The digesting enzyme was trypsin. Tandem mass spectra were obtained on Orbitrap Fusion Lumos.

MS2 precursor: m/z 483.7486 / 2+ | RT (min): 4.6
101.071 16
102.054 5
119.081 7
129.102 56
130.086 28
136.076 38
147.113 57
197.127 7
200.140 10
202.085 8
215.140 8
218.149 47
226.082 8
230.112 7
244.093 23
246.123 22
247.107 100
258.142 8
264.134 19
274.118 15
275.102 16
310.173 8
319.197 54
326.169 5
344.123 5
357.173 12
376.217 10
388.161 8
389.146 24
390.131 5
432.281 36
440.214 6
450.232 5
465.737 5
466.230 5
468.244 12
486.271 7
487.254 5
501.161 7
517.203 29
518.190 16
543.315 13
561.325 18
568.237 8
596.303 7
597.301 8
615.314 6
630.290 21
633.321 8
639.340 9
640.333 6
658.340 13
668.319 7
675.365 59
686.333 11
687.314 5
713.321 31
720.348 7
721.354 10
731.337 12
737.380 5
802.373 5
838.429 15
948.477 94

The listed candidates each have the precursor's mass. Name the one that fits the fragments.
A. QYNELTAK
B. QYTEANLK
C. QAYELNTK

Selected: A, QYNELTAK. b and y ions with a match: 7 for A, 3 for B and 2 for C.

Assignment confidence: high
Ions assigned:
ion	m/z
y1	147.113
y2	218.149
y3	319.197
y4	432.281
y5	561.325
y6	675.365
y7	838.429
y1-H2O	129.102
y1-NH3	130.086
y2-H2O	200.140
y5-H2O	543.315
y6-NH3	658.340
b2-H2O	274.118
b2-NH3	275.102
b3-H2O	388.161
b3-NH3	389.146
b4-H2O	517.203
b4-NH3	518.190
b5-H2O	630.290
b6-H2O	731.337
b7-H2O	802.373
a1	101.071
a2	264.134
int. LT-H2O	197.127
int. LT	215.140
int. NE-H2O	226.082
int. NE	244.093
immonium E	102.054
immonium Y	136.076